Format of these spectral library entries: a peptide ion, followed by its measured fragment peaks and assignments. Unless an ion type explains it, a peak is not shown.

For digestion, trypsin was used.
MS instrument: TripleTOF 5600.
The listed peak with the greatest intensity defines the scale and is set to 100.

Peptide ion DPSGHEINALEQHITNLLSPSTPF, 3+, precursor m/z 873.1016
> {110.071, 3} (immonium H)
> {263.139, 100} (y2)
> {346.176, 3} (y3-18)
> {364.189, 9} (y3)
> {373.173, 5} (internal-SPST)
> {494.198, 6} (b5)
> {508.216, 3} (internal-PSGHE)
> {548.272, 52} (y5)
> {623.244, 5} (b6)
> {635.303, 33} (y6)
> {736.329, 3} (b7)
> {748.383, 3} (y7)
> {771.376, 3} (b14(2+))
> {821.893, 4} (b15(2+))
> {869.917, 4} (b16-18(2+))
> {870.405, 3} (b16-17(2+))
> {878.925, 7} (b16(2+))
> {1026.515, 17} (b19-18(2+))
> {1034.493, 4} (b10)
> {1118.548, 3} (b21-18(2+))
> {1127.555, 5} (b21(2+))
> {1163.550, 3} (b11)
> {1291.579, 5} (b12)
> {1869.913, 16} (b17)
> {1982.999, 41} (b18)
> {2053.000, 12} (b19-17)
> {2070.029, 61} (b19)
> {2337.150, 20} (b22-18)
> {2355.160, 44} (b22)
> {2617.294, 16} (precursor)
Estimated confidence: 99%

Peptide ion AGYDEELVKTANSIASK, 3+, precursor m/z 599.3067
> {129.102, 35} (y1-18)
> {136.074, 100} (immonium Y)
> {217.081, 19} (internal-DE-28)
> {234.145, 14} (y2)
> {245.078, 44} (internal-DE)
> {259.095, 14} (internal-EE)
> {279.097, 11} (internal-YD)
> {305.182, 19} (y3)
> {336.117, 15} (internal-GYD)
> {374.117, 22} (internal-DEE)
> {374.166, 17} (internal-TANS)
> {407.151, 11} (b4)
> {487.202, 15} (internal-DEEL)
> {619.334, 30} (y6)
> {686.382, 11} (y13-18(2+))
> {695.381, 34} (y13(2+))
> {791.427, 41} (y8)
> {853.927, 5} (y16-18(2+))
> {919.526, 21} (y9)
> {1504.791, 52} (y14)
> {1667.857, 25} (y15)
> {1724.865, 44} (y16)
Estimated confidence: 99%

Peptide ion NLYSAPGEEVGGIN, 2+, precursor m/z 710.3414
> {133.062, 15} (y1)
> {228.133, 33} (b2)
> {284.125, 22} (internal-PGE)
> {327.203, 11} (internal-VGGI)
> {531.256, 11} (b5-18)
> {871.416, 100} (y9)
> {942.459, 15} (y10)
> {1029.482, 7} (y11)
> {1060.500, 19} (b10)
> {1174.545, 26} (b12)
> {1192.560, 11} (y12)
> {1287.618, 7} (b13)
Estimated confidence: 99%

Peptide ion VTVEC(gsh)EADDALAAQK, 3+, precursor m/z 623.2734
> {129.102, 37} (y1-18)
> {147.111, 18} (y1)
> {173.129, 71} (a2)
> {183.113, 22} (b2-18)
> {185.130, 18} (internal-AL)
> {201.126, 44} (b2)
> {257.158, 26} (y5-17(2+))
> {258.148, 55} (y2-17)
> {271.141, 18} (internal-AAQ)
> {275.174, 22} (y2)
> {282.186, 19} (b3-18)
> {302.098, 41} (internal-ADD)
> {346.211, 46} (y3)
> {415.182, 18} (internal-DDAL)
> {417.245, 100} (y4)
> {530.327, 55} (y5)
> {601.364, 46} (y6)
> {609.164, 18} (internal-C(gsh)EA)
> {716.397, 59} (y7)
> {720.294, 18} (y11(2+))
> {784.813, 26} (y12(2+))
> {831.415, 99} (y8)
> {884.872, 37} (y14(2+))
> {902.441, 33} (y9)
> {1031.509, 29} (y10)
> {1667.695, 59} (y13)
Estimated confidence: 90%